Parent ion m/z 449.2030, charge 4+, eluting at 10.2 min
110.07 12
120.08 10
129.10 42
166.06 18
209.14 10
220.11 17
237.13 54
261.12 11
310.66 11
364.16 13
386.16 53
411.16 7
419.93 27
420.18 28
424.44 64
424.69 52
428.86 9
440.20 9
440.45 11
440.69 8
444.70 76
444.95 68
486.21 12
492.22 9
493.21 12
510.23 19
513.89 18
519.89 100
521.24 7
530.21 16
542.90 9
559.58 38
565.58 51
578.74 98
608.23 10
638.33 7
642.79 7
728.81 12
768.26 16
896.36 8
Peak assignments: y3 +C(+57.02)GK 364.16 | y4 +E 493.21 | y5 +D 608.23 | y6 +C(+57.02) 768.26 | y7 +K 896.36 | y8++ +Y 530.21 | y9++ +P 578.74 | y9+++ 386.16 | y10++ +K 642.79 | y10+++ 428.86 | y12++ +GD 728.81 | y12+++ 486.21 | y13+++ +T 519.89 | y14+++ +H 565.58 | y14++++ 424.44 | b2 +VH 237.13 | b5 +TGD 510.23 | b6 +K 638.33 | y1-H2O 129.10 | b5-H2O 492.22 | b6-H2O++ 310.66 | a2 209.14 | precursor-H2O++++ 444.70 | precursor-NH3++++ 444.95 | PY internal 261.12 | HTGD internal 411.16 | imm. H 110.07 | y14++++ isotope 424.69
Putative peptide: VHTGDKPYKC(+57.02)DEC(+57.02)GK, high, 99%
Molecular formula: C74H116N22O26S2 | Precursor mass error: -2.4 ppm | Matched intensity: 81% | Bonds covered: 11 of 14 | Neutral mass: 1792.783 Da | Stretches of unproven order: G4-D5, C13-K15

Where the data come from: Recorded for this sample: run type: standard. Fragmentation was carried out by HCD. Origin: chemical peptide synthesis.